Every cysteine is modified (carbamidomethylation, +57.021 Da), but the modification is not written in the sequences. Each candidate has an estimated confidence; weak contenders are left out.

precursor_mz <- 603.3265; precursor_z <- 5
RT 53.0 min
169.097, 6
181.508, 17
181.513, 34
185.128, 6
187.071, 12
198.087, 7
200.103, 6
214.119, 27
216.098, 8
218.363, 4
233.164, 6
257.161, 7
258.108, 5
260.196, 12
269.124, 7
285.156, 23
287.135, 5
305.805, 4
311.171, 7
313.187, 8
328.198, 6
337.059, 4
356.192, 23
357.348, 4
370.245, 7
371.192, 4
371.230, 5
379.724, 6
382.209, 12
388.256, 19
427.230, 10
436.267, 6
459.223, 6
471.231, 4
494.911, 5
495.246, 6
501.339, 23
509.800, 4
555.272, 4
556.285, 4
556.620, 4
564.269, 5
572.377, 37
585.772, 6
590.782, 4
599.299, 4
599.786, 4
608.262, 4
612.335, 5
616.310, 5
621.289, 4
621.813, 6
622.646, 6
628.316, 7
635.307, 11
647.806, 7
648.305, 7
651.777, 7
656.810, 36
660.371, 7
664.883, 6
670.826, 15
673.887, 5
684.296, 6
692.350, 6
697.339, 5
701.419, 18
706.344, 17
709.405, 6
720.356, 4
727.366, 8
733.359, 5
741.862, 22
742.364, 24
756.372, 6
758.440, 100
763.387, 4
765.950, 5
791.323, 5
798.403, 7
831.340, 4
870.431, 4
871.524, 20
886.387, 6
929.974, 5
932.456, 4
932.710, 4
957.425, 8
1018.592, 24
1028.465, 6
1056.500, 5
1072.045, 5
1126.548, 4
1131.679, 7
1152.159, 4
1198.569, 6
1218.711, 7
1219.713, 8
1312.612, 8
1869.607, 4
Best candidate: AAAAAATTTTHSAADVALAQSLFLGEAIQIK
Confidence: very high, 99%
Chemical formula: C132H218N36O44 | Theoretical neutral mass: 3011.5928 Da | Explained intensity: 66% | Backbone bonds with an ion: 21 of 30 | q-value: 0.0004 | Source protein: Uncharacterized protein (CHLRE_15g636600v5, A0A2K3CWI5) | Taxon: Chlamydomonas reinhardtii
Assigned peaks: 185.128 is int. AL, 187.071 is int. AD, 198.087 is int. QS-H2O, 200.103 is int. AQ, 214.119 is b(3), 216.098 is int. QS, 257.161 is a(4), 258.108 is int. AAD, 260.196 is y(2), 269.124 is int. AQS-H2O, 285.156 is b(4), 287.135 is int. AQS, 313.187 is int. LAQ, 328.198 is a(5), 356.192 is b(5), 370.245 is y(3)-H2O, 371.192 is int. LGEA, 371.230 is y(3)-NH3, 379.724 is y(7)^2, 388.256 is y(3), 427.230 is b(6), 436.267 is y(8)^2, 501.339 is y(4), 509.800 is y(9)^2, 572.377 is y(5), 599.299 is b(14)^2, 647.806 is b(15)-H2O^2, 648.305 is b(15)-H2O^2 iso1, 656.810 is b(15)^2, 664.883 is y(12)-H2O^2, 673.887 is y(12)^2, 697.339 is b(16)-H2O^2, 701.419 is y(6), 706.344 is b(16)^2, 709.405 is y(13)^2, 741.862 is b(17)^2, 742.364 is b(17)^2 iso1, 758.440 is y(7), 765.950 is y(14)^2, 798.403 is b(18)^2, 871.524 is y(8), 932.456 is b(21)-H2O^2, 1018.592 is y(9), 1126.548 is b(13), 1131.679 is y(10), 1218.711 is y(11), 1219.713 is y(11) iso1, 1312.612 is b(15)

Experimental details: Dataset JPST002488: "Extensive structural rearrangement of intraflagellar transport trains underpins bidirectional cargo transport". Organism: Chlamydomonas reinhardtii. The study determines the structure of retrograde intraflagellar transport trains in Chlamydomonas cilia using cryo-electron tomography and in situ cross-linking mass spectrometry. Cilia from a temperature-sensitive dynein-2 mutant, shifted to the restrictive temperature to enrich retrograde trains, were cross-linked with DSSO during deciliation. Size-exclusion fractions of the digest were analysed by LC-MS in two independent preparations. Sample details: strain: CC-4422 (dhc1b-3, mt+); genotype: dhc1b-3 temperature-sensitive dynein-2 heavy chain mutant; material: cilia; treatment: 34 °C for 10 hours, in situ DSSO cross-linking; medium: Tris-acetate-phosphate (TAP); extract: DSSO cross-linked peptides, size exclusion chromatography fraction; fraction: SEC A4. Protease used: trypsin. Acquired on Orbitrap Eclipse.